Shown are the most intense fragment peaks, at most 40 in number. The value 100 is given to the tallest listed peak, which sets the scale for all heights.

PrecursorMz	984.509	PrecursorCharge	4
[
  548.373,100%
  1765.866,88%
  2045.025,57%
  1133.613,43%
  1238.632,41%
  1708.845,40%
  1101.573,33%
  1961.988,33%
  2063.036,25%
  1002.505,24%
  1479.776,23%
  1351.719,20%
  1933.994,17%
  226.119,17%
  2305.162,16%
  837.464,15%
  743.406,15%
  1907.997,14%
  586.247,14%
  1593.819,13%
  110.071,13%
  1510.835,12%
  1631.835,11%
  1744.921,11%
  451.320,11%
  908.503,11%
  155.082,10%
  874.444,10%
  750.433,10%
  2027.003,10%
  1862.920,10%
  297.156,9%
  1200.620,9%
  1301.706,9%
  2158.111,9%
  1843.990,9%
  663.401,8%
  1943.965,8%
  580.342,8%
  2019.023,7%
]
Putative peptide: (tmtpro)-FGAYMQVHIQNDGPVTIELESPAPGAASSDPK(tmtpro) (near certain, 99%)
PTMs: a TMTpro tag on the N-terminus and a TMTpro tag on K32 | Explained intensity: 89% | Backbone bonds with an ion: 23 of 31 | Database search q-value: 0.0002 | Observed mass: 3934.007 Da
Assigned peaks:
- imm H, 110.071
- int(GP), 155.082
- int(APG), 226.119
- int(APGA), 297.156
- y1, 451.320
- y2, 548.373
- b3, 580.342
- y3, 663.401
- b4, 743.406
- y4, 750.433
- y5, 837.464
- b5, 874.444
- y6, 908.503
- b6, 1002.505
- b7, 1101.573
- y9, 1133.613
- b19-H2O++, 1200.620
- b8, 1238.632
- y11, 1301.706
- b9, 1351.719
- b10, 1479.776
- b11, 1593.819
- b12, 1708.845
- b13, 1765.866
- b14, 1862.920
- a15, 1933.994
- b15-H2O, 1943.965
- b15, 1961.988
- b16-H2O, 2045.025
- b16, 2063.036
- b17-H2O, 2158.111
- b18, 2305.162

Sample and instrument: Taxon: Rattus norvegicus. The sample: material: hippocampus; time: young adult (8 weeks old at start); tmt mix: ethanol gavage and water gavage rats; fraction: 3. Protease for the digest: trypsin. Analysis was carried out on Q Exactive HF.